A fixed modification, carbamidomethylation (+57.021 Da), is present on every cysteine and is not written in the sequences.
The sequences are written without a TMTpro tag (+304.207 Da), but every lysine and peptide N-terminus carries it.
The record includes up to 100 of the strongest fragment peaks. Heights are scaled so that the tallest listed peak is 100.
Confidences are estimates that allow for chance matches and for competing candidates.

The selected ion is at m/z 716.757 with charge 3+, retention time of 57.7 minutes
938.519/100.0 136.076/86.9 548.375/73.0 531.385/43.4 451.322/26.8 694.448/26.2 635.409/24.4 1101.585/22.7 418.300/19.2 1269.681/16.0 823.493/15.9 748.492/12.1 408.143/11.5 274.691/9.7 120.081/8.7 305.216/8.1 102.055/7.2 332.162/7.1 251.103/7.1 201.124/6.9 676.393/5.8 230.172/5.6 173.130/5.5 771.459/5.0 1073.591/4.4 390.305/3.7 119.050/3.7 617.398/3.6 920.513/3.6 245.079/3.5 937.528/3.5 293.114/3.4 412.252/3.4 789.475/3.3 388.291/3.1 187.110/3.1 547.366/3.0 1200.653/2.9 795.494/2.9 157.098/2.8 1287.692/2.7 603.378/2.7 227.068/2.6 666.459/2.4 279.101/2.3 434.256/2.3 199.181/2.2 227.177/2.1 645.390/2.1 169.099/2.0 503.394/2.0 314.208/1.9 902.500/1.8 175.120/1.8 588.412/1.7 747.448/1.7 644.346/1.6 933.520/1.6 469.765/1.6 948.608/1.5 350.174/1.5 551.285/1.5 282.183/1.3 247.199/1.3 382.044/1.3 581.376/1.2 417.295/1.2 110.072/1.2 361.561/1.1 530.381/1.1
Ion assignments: [(102.055, "imm(E)"), (136.076, "imm(Y)"), (169.099, "int. VS-H2O"), (173.130, "int. SI-CO"), (187.110, "int. VS"), (199.181, "int. IL-CO"), (201.124, "int. SI"), (227.068, "int. ED-H2O"), (227.177, "int. IL"), (245.079, "int. ED"), (251.103, "int. DY-CO"), (274.691, "y2++"), (279.101, "int. DY"), (293.114, "int. YE"), (305.216, "whole tag"), (314.208, "int. SIL"), (332.162, "int. YVS-H2O"), (350.174, "int. YVS"), (390.305, "a1"), (408.143, "int. YED"), (418.300, "b1"), (451.322, "y1"), (503.394, "a2"), (531.385, "b2"), (548.375, "y2"), (617.398, "y3-H2O"), (635.409, "y3"), (666.459, "a3"), (694.448, "b3"), (748.492, "y4"), (795.494, "a4"), (823.493, "b4"), (920.513, "b5-H2O"), (938.519, "b5"), (948.608, "y6"), (1073.591, "a6"), (1101.585, "b6"), (1200.653, "b7"), (1269.681, "b8-H2O"), (1287.692, "b8")]
Peptide call: LIYEDYVSILSPK
Match probability: 99%
Other contenders: none
PTMs: only the fixed ones | Calculated mass: 2147.2375 Da | Backbone bonds with an ion: 12 of 12 | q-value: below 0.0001 | Organism: Mus musculus | Measured neutral mass: 2147.249 Da

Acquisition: The material is from Mus musculus. Recorded for this sample: material: medial prefrontal cortex. Proteins were proteolysed with trypsin. The mass spectrometer was Orbitrap Fusion Lumos.